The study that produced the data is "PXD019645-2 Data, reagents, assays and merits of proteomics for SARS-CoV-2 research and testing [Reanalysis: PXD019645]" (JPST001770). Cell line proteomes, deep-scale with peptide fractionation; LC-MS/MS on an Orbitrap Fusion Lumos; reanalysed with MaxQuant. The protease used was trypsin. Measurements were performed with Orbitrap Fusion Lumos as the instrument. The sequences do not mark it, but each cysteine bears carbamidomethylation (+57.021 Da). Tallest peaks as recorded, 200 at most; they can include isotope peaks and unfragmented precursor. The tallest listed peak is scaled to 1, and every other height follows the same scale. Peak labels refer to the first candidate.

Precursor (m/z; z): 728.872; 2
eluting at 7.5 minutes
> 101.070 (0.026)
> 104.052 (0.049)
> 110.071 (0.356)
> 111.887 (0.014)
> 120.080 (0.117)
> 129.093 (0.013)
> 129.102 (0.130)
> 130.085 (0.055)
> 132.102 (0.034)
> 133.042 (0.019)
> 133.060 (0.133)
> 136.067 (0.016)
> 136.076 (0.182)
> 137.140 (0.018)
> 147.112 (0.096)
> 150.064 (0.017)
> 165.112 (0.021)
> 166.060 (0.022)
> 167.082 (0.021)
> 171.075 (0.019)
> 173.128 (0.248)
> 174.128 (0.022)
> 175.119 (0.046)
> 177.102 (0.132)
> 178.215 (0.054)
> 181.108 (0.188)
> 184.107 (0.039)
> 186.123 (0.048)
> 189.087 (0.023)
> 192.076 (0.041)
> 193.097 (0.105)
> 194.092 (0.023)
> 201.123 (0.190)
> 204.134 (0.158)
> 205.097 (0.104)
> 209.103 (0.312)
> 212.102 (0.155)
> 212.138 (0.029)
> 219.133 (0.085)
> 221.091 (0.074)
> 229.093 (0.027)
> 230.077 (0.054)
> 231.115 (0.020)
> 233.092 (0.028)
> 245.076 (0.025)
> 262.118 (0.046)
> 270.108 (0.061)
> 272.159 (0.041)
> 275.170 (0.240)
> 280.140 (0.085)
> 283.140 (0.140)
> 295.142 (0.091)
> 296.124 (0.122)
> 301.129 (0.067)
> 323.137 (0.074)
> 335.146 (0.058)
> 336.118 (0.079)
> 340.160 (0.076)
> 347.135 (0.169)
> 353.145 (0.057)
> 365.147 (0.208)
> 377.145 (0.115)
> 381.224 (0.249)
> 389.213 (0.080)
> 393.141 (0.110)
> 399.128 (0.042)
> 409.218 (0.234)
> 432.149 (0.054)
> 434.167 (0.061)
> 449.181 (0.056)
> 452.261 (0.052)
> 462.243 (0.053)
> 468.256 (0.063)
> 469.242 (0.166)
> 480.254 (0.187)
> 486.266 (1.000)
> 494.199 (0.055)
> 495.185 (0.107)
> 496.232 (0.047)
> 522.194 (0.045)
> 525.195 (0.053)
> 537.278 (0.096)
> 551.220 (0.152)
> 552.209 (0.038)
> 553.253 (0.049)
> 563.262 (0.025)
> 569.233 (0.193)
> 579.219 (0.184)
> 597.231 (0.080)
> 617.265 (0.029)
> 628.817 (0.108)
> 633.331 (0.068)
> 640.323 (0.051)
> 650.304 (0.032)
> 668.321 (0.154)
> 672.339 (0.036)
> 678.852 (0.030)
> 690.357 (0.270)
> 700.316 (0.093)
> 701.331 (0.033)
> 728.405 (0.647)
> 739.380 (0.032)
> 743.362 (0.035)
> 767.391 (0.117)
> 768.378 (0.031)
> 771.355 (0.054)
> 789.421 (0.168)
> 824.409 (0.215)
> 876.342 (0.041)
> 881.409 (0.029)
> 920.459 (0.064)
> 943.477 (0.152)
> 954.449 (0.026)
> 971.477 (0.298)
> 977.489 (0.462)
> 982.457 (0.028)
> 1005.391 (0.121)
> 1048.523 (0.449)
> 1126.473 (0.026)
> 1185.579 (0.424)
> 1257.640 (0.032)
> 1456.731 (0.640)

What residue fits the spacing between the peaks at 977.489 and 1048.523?
That is a gap of 71.034, so it matches alanine (A) (residue mass 71.037).

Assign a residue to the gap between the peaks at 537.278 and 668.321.
The peaks are 131.043 apart, matching methionine (M) with residue mass 131.040.

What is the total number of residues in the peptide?
The peptide has 15 residues.

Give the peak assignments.
147.112 -> y1+ | 204.134 -> y2+ | 275.170 -> y3+ | 389.213 -> y4+ | 486.266 -> y5+ | 633.331 -> y6+ | 690.357 -> y7+ | 789.421 -> y8+ | 920.459 -> y9+ | 977.489 -> y10+ | 1048.523 -> y11+ | 1185.579 -> y12+ | 628.817 -> y13++ | 201.123 -> b2+ | 272.159 -> b3+ | 409.218 -> b4+ | 480.254 -> b5+ | 537.278 -> b6+ | 668.321 -> b7+ | 767.391 -> b8+ | 824.409 -> b9+ | 971.477 -> b10+ | 129.102 -> y1-H2O+ | 130.085 -> y1-NH3+ | 186.123 -> y2-H2O+ | 469.242 -> y5-NH3+ | 462.243 -> b5-H2O+ | 650.304 -> b7-H2O+ | 173.128 -> a2+ | 381.224 -> a4+ | 452.261 -> a5+ | 640.323 -> a7+ | 943.477 -> a10+ | 1456.731 -> p+ | 177.102 -> internal-GF-CO | 181.108 -> internal-AH-CO | 184.107 -> internal-PN-CO | 205.097 -> internal-GF | 209.103 -> internal-AH | 212.102 -> internal-PN | 231.115 -> internal-MV | 280.140 -> internal-AHA | 283.140 -> internal-PNA | 340.160 -> internal-PNAG | 104.052 -> immonium M | 110.071 -> immonium H | 120.080 -> immonium F

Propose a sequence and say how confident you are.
{"TVAHAGMVGFPNAGK": 0.99}